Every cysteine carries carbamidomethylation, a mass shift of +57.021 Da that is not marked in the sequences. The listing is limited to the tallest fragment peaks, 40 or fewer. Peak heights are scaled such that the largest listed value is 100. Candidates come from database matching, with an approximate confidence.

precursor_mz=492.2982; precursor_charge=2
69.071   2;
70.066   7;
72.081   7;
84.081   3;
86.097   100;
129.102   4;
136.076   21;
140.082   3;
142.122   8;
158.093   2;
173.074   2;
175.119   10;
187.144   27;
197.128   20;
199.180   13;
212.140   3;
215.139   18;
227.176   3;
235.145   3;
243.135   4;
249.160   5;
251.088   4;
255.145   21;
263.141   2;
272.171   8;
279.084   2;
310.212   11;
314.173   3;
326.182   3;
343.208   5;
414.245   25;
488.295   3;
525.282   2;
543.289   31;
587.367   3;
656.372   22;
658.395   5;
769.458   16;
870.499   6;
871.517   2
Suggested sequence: ITLIEAAPR
P(correct): 99%
Modifications: none | Monoisotopic mass: 982.5811 Da | Matched intensity: 81% | Cleavages seen: 8 of 8 | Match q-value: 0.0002 | Measured neutral mass: 982.582 Da | Order not fixed by the main ion series: none
Interpreted peaks: {"Imm-L/I": 86.097, "y5": 543.289, "a2": 187.144, "y4": 414.245, "y6": 656.372, "y2-NH3": 255.145, "b2-H2O": 197.128, "b2": 215.139, "y7": 769.458, "internal-LI-CO": 199.180, "b3-H2O": 310.212, "y1": 175.119, "y2": 272.171, "Imm-P": 70.066, "y8": 870.499, "y3": 343.208, "internal-IE": 243.135, "internal-LI": 227.176, "internal-IEA": 314.173, "y3-NH3": 326.182, "y5-H2O": 525.282, "y5-H2O 2+": 263.141, "y1-NH3": 158.093}

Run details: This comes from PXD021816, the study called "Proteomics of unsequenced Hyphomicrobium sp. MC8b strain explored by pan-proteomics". Species: Hyphomicrobium sp. MC8b. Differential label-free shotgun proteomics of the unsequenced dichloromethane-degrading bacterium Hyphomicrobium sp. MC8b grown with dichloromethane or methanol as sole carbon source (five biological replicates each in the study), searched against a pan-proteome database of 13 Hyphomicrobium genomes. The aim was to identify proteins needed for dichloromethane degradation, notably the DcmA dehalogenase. Experimental condition: strain: MC8b; material: cells; medium: mineral minimal medium; time: exponential phase; genome: PRJEB40967. The protease here was trypsin. The instrument used was Q Exactive HF.